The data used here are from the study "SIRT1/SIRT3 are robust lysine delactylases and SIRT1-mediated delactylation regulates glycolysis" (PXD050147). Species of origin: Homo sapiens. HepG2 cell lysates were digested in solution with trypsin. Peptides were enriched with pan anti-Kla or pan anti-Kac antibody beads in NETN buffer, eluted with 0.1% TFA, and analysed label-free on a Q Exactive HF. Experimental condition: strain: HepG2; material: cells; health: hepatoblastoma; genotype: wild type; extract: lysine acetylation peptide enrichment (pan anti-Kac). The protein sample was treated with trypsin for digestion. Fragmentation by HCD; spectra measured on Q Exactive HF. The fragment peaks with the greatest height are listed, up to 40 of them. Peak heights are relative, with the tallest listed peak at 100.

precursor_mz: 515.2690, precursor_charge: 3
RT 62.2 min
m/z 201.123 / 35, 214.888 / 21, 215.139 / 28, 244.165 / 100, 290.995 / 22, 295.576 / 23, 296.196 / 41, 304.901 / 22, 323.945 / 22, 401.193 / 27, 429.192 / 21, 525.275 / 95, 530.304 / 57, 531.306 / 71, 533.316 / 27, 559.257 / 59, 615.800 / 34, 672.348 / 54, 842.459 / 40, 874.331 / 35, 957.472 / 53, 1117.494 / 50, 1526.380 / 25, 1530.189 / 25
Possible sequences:
1. VTILC[Carbamidomethyl]DK[Acetyl]FSGHPK	0.99
Chemical formula: C69H110N18O20S
Precursor mass error: -0.8 ppm
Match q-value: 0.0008
Stretches of unproven order: V1-T2, S9-H11, P12-K13
Explained peaks:
201.123 → b2
215.139 → int(TI)
244.165 → y2
296.196 → b3-H2O
525.275 → y5
559.257 → y9^2
615.800 → y10^2
672.348 → y6
842.459 → y7
957.472 → y8
1117.494 → y9